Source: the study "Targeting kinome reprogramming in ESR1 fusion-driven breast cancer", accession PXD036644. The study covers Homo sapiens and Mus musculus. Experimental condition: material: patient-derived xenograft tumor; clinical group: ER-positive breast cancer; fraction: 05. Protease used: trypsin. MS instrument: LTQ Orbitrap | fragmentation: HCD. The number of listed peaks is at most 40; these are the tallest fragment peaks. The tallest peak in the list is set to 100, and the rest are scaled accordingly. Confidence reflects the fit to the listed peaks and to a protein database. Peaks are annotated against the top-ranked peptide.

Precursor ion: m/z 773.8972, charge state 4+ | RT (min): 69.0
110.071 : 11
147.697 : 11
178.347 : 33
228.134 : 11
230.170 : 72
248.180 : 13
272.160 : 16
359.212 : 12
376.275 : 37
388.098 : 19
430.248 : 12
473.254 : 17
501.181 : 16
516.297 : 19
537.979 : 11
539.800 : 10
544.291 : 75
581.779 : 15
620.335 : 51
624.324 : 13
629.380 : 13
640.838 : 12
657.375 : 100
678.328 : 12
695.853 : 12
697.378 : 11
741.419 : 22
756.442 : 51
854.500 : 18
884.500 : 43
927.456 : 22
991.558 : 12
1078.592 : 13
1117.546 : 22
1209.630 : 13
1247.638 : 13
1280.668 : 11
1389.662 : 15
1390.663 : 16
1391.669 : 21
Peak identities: 110.071 immonium H, 228.134 int(VQ), 230.170 intact tag, 359.212 b1, 376.275 y1, 473.254 b2, 516.297 a3, 539.800 y7(2+), 544.291 b3, 629.380 a4, 640.838 y9(2+), 657.375 b4, 697.378 y10(2+), 741.419 y4, 756.442 b5, 854.500 y5, 884.500 b6, 991.558 y6, 1078.592 y7, 1209.630 y8, 1280.668 y9
Rank 1: [TMT6plex]-ENALVQMADGNQAQLAMSHLNGH[Carbamidomethyl]K[TMT6plex]
Estimated confidence: likely